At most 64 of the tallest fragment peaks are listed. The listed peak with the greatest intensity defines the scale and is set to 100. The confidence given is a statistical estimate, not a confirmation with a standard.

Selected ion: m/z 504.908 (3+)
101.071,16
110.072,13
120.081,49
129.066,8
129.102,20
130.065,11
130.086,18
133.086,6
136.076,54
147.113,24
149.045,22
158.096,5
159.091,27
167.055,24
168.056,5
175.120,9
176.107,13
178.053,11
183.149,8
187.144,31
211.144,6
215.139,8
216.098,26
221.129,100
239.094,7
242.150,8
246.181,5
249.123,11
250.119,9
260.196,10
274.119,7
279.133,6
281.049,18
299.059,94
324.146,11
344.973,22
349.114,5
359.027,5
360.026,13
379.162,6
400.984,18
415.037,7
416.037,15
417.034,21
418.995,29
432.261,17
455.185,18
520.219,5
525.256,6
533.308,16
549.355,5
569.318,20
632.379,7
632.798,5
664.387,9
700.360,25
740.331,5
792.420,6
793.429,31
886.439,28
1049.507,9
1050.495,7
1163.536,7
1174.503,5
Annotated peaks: {"a2": 221.129, "imm(Y)": 136.076, "imm(F)": 120.081, "y6": 886.439, "imm(W)": 159.091, "y5": 700.360, "y1": 147.113, "y1-H2O": 129.102, "y4": 569.318, "int(WMH)": 455.185, "y1-NH3": 130.086, "y3": 432.261, "imm(H)": 110.072, "b2": 249.123, "y7": 1049.507, "y8": 1163.536, "int(TNY)": 379.162, "y7^2+": 525.256, "y2": 246.181, "y9^2+": 632.798}
Leading candidate: TFTNYWMHWVK, probability 99%
Elemental formula: C74H97N17O16S; Calculated monoisotopic mass: 1511.7020 Da; Share of listed intensity explained: 43%; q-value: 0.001; Observed mass: 1511.702 Da; Termini: one end was not made by the enzyme

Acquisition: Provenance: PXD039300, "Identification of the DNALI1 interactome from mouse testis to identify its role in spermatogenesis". Sample: Mus musculus. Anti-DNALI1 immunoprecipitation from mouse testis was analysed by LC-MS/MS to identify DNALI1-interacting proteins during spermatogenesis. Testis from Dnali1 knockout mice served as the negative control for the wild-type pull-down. Recorded for this sample: material: testis; genotype: wild type; treatment: anti-DNALI1 immunoprecipitation; extract: anti-DNALI1 immunoprecipitate; method: Orbitrap Fusion HCD DDA. Cleavage enzyme: trypsin. The peak lists were processed by MaxQuant, which moves fragments of known charge to their 1+ m/z.